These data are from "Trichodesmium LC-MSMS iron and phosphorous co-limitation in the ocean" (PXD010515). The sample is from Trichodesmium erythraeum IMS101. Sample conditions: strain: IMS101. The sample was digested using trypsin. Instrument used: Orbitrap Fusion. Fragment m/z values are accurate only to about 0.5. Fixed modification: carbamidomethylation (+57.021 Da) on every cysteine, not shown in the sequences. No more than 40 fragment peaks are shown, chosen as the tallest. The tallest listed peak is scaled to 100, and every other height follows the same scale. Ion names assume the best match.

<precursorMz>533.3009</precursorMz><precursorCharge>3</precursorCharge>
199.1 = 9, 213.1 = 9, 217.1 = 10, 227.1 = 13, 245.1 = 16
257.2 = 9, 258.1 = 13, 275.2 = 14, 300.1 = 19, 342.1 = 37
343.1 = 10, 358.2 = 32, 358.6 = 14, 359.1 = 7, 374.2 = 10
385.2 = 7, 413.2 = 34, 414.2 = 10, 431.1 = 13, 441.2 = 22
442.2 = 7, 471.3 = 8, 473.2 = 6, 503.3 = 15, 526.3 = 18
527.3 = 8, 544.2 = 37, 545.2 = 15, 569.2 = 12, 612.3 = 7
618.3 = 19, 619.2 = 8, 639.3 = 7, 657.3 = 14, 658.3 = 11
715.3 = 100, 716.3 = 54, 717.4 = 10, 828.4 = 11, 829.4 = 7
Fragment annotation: 715.3 = y6, 716.3 = y6 isotope, 544.2 = b5, 413.2 = b4, 358.2 = y6^2+, 618.3 = y5, 300.1 = b3, 526.3 = b5-18, 503.3 = y4, 545.2 = b5 isotope, 657.3 = b6, 275.2 = y2, 258.1 = y2-17, 828.4 = y7, 414.2 = b4 isotope, 374.2 = y3, 257.2 = y2-18, 619.2 = y5 isotope, 527.3 = b5-18 isotope, 471.3 = y8^2+, 385.2 = a4, 829.4 = y7 isotope, 639.3 = b6-18
Possible sequences:
1. ADLIMILLPDEVQK [99%]
Mods: none
Calculated mass: 1596.8797 Da
Precursor error: +0.7 ppm
Matched intensity: 69%
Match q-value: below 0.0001
Measured neutral mass: 1596.881 Da
Residues the ladder does not order: A1-L3, Q13-K14